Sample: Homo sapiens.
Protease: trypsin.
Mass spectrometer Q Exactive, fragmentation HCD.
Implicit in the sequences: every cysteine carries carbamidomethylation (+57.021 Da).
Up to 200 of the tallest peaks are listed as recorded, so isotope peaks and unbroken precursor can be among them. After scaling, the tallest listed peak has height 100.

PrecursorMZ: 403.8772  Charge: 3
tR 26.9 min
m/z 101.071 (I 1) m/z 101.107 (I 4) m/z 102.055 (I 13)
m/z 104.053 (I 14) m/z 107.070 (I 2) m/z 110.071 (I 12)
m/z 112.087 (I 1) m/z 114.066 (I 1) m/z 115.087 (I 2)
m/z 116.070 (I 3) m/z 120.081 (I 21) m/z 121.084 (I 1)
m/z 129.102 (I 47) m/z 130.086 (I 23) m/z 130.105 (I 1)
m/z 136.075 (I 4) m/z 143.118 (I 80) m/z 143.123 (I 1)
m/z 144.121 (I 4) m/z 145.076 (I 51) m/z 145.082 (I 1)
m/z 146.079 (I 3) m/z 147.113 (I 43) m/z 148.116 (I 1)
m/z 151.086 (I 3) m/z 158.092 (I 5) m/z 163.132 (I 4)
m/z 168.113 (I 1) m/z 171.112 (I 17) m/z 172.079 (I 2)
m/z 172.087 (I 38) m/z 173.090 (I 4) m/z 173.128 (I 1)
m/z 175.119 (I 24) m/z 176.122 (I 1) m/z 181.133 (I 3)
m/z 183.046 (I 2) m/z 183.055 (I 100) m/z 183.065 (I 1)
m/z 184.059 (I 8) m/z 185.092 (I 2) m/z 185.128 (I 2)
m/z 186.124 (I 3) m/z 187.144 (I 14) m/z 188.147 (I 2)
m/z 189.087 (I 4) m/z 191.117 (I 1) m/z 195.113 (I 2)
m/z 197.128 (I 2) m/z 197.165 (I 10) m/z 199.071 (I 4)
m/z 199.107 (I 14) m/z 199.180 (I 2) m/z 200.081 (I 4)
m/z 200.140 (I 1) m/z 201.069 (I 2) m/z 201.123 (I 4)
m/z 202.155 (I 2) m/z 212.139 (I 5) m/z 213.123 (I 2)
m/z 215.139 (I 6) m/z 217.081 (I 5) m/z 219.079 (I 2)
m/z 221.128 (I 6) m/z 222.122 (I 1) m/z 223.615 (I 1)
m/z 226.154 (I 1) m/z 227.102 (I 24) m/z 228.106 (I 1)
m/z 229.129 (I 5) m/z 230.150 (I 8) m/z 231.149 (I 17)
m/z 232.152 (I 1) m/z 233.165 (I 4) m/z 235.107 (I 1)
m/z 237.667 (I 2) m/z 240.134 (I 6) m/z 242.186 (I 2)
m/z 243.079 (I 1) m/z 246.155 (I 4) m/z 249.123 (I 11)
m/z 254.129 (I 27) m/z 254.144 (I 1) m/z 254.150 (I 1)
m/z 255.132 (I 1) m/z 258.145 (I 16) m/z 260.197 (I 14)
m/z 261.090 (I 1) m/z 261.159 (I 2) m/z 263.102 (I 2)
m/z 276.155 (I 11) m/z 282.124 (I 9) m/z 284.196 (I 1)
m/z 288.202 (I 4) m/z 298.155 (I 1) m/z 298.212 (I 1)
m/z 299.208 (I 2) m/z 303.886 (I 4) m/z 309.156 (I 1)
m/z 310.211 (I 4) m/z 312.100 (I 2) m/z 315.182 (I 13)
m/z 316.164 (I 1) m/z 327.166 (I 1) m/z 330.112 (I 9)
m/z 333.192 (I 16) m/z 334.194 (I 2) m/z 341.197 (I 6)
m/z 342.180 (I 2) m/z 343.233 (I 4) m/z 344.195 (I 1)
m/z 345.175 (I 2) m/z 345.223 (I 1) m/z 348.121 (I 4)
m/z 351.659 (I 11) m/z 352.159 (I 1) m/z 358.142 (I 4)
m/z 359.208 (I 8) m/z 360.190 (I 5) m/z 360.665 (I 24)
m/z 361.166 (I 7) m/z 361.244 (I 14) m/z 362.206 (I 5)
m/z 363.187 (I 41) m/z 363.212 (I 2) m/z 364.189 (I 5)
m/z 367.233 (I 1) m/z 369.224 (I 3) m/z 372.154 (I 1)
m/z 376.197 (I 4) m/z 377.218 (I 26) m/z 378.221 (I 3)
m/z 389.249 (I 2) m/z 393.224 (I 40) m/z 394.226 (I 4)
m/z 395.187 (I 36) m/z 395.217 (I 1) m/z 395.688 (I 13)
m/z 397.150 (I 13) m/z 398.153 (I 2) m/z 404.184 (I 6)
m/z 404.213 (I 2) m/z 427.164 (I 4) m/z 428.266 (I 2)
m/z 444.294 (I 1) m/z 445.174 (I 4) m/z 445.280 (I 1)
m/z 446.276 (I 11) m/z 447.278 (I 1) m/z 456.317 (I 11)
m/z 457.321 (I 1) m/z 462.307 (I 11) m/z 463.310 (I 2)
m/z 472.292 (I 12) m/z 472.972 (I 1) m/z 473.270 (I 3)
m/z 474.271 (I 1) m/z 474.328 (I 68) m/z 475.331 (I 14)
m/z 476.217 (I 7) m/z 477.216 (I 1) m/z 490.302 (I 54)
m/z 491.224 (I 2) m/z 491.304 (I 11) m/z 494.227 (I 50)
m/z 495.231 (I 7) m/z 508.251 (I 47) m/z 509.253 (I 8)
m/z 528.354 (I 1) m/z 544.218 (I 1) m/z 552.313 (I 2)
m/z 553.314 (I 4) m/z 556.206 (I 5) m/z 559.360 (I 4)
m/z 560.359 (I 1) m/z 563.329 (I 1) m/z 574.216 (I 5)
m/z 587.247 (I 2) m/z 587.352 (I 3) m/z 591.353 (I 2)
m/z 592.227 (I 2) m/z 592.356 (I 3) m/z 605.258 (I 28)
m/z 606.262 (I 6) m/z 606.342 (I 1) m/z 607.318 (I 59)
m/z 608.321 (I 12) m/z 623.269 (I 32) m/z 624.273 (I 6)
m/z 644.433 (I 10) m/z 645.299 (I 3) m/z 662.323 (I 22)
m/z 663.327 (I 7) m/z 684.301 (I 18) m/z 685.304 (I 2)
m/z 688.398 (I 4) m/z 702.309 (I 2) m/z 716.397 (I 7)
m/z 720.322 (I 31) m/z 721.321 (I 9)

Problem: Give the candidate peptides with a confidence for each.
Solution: {"KTFLPEMSEK": "99%"}

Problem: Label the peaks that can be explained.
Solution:
| m/z | ion |
|---|---|
| 147.113 | y1+ |
| 276.155 | y2+ |
| 363.187 | y3+ |
| 494.227 | y4+ |
| 623.269 | y5+ |
| 720.322 | y6+ |
| 360.665 | y6++ |
| 230.150 | b2+ |
| 377.218 | b3+ |
| 490.302 | b4+ |
| 587.352 | b5+ |
| 716.397 | b6+ |
| 129.102 | y1-H2O+ |
| 130.086 | y1-NH3+ |
| 258.145 | y2-H2O+ |
| 345.175 | y3-H2O+ |
| 476.217 | y4-H2O+ |
| 605.258 | y5-H2O+ |
| 702.309 | y6-H2O+ |
| 351.659 | y6-H2O++ |
| 212.139 | b2-H2O+ |
| 213.123 | b2-NH3+ |
| 359.208 | b3-H2O+ |
| 360.190 | b3-NH3+ |
| 472.292 | b4-H2O+ |
| 473.270 | b4-NH3+ |
| 101.107 | a1+ |
| 202.155 | a2+ |
| 462.307 | a4+ |
| 559.360 | a5+ |
| 688.398 | a6+ |
| 330.112 | int(EMS-H2O) |
| 344.195 | int(TFL-H2O) |
| 348.121 | int(EMS) |
| 358.142 | int(PEM) |
| 362.206 | int(TFL) |
| 445.174 | int(PEMS) |
| 574.216 | int(PEMSE) |
| 102.055 | immonium E |
| 104.053 | immonium M |
| 120.081 | immonium F |
| 121.084 | immonium F isotope |
| 130.105 | y1-H2O+ isotope |
| 148.116 | y1+ isotope |
| 352.159 | y6-H2O++ isotope |
| 361.166 | y6++ isotope |
| 363.212 | int(TFL) isotope |
| 364.189 | y3+ isotope |
| 378.221 | b3+ isotope |
| 463.310 | a4+ isotope |
| 474.271 | b4-NH3+ isotope |
| 491.304 | b4+ isotope |
| 495.231 | y4+ isotope |
| 560.359 | a5+ isotope |
| 606.262 | y5-H2O+ isotope |
| 624.273 | y5+ isotope |
| 721.321 | y6+ isotope |

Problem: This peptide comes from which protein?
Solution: NADH dehydrogenase [ubiquinone] 1 alpha subcomplex subunit 10, mitochondrial (NDUFA10, O95299), residues 243 to 252.